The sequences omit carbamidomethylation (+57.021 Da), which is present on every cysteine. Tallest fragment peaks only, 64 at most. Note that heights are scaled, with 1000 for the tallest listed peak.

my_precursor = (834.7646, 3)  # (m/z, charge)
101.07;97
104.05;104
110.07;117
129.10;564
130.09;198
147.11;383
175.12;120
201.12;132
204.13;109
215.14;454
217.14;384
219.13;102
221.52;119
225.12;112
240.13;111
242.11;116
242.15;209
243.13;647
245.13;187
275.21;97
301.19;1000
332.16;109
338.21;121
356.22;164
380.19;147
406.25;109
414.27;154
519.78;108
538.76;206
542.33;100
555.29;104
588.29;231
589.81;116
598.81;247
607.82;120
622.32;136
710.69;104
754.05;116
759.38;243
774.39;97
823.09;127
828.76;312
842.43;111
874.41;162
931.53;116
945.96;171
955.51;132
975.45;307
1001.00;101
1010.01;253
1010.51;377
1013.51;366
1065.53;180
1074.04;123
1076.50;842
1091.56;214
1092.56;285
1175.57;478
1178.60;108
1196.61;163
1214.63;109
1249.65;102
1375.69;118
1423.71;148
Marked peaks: 147.11 -> y1 +K | 275.21 -> y2 +K | 406.25 -> y3 +M | 622.32 -> y5 +SE | 759.38 -> y6 +H | 380.19 -> y6 2+ | 874.41 -> y7 +D | 975.45 -> y8 +T | 1076.50 -> y9 +T | 538.76 -> y9 2+ | 1175.57 -> y10 +V | 588.29 -> y10 2+ | 1375.69 -> y12 +SL | 774.39 -> y14 2+ +TA | 945.96 -> y17 2+ +DDI | 1010.01 -> y18 2+ +K | 1074.04 -> y19 2+ +Q | 754.05 -> y20 3+ +I | 243.13 -> b2 +EL | 356.22 -> b3 +I | 842.43 -> b7 | 955.51 -> b8 +I | 1214.63 -> b11 +TAS | 607.82 -> b11 2+ | 1178.60 -> b21 2+ | 129.10 -> y1-H2O | 130.09 -> y1-NH3 | 1001.00 -> y18-H2O 2+ | 1065.53 -> y19-NH3 2+ | 225.12 -> b2-H2O | 338.21 -> b3-H2O | 519.78 -> b9-H2O 2+ | 555.29 -> b10-H2O 2+ | 1196.61 -> b11-H2O | 598.81 -> b11-H2O 2+ | 215.14 -> a2 | 828.76 -> p-H2O 3+ | 201.12 -> int. SL | 242.15 -> int. IQ | 101.07 -> immonium Q | 104.05 -> immonium M | 110.07 -> immonium H | 1010.51 -> y18 2+ 13C
Call: ELIQKDDITASLVTTDHSEMKK, 0.99
PTMs: none
Mass error: +1.5 ppm
Intensity explained: 69%
Bond coverage: 17 of 21
Species: Homo sapiens
Precursor neutral mass: 2501.272 Da

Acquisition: Sample organism: Homo sapiens. The digestion used trypsin. Tandem mass spectra were obtained by HCD.